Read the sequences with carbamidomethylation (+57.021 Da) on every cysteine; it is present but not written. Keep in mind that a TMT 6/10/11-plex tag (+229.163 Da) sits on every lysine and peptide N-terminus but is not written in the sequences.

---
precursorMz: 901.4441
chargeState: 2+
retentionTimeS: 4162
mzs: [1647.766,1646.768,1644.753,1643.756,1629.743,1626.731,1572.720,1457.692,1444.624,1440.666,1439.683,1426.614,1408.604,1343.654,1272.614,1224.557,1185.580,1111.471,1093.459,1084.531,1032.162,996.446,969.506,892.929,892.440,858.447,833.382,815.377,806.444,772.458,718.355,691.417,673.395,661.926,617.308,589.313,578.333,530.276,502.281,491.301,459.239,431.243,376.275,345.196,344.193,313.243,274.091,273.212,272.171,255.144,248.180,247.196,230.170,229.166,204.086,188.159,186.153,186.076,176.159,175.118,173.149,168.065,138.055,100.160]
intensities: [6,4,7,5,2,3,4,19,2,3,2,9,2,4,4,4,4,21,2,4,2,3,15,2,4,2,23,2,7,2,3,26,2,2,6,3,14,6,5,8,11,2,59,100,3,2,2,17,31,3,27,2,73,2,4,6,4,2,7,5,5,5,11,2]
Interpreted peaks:
mz,ion
230.170,cleaved tag
345.196,b1
376.275,y1
431.243,a2
459.239,b2
491.301,y2
502.281,a3
530.276,b3
578.333,y3
589.313,a4
617.308,b4
691.417,y4
718.355,b5
806.444,y5
815.377,b6-H2O
833.382,b6
892.440,p-H2O^2
892.929,p-NH3^2
969.506,y6
996.446,b7
1084.531,y7
1093.459,b8-H2O
1111.471,b8
1185.580,y8
1224.557,b9
1272.614,y9
1343.654,y10
1408.604,b11-H2O
1426.614,b11
1439.683,y11-H2O
1440.666,y11-NH3
1457.692,y11
Top candidate: N(+0.98)NASTDYDLSDK [0.99]
Modifications: deamidation on N1
Molecular formula: C70[13C]8H122N16[15N]2O30
Calculated monoisotopic mass: 1800.8783 Da
Bonds covered: 11 of 11
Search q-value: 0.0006
Precursor neutral mass: 1800.874 Da

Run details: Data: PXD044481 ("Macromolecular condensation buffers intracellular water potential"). This one is from Mus musculus. Sample conditions: material: primary lung fibroblasts; tmt channels: control, hypoosmotic, hyperosmotic, low temperature, high temperature (duplicates) mixed in one run. The protein sample was treated with trypsin for digestion. Measured on Q Exactive (HCD).